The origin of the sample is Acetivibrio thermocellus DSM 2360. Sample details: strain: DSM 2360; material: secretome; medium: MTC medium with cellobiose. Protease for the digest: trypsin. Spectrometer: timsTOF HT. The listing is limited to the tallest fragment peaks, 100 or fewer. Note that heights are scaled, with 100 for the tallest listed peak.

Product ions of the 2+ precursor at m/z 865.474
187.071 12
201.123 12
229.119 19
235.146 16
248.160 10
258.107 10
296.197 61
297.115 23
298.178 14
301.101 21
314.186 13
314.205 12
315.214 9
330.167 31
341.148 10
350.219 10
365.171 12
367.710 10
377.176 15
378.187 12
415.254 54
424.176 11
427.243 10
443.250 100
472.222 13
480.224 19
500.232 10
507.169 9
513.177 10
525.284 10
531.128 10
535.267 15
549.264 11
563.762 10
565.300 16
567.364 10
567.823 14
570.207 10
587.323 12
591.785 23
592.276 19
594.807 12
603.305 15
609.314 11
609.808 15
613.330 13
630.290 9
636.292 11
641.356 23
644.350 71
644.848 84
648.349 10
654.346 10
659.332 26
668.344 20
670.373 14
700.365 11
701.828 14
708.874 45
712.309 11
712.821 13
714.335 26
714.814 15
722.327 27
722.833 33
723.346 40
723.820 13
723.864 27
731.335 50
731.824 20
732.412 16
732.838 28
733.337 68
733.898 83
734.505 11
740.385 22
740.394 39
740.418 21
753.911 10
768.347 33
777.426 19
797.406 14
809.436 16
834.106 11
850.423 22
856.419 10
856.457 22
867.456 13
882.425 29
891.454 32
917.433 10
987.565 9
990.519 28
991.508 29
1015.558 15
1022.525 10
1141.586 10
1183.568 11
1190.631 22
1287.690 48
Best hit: ITVEPTVVDWSAALTK
Estimated probability: 65%
Neutral mass: 1728.933 Da
Labelled peaks:
ion	m/z
y2	248.160
b3-H2O	296.197
int. PTV	298.178
b3	314.205
int. TVE	330.167
y4-NH3	415.254
b4	443.250
b6	641.356
y12²⁺	644.350
y12²⁺ 13C	644.848
y13-NH3²⁺	700.365
y13²⁺	708.874
b7	740.418
precursor-H2O²⁺	856.457
y8	891.454
y9	990.519
y11	1190.631
y12	1287.690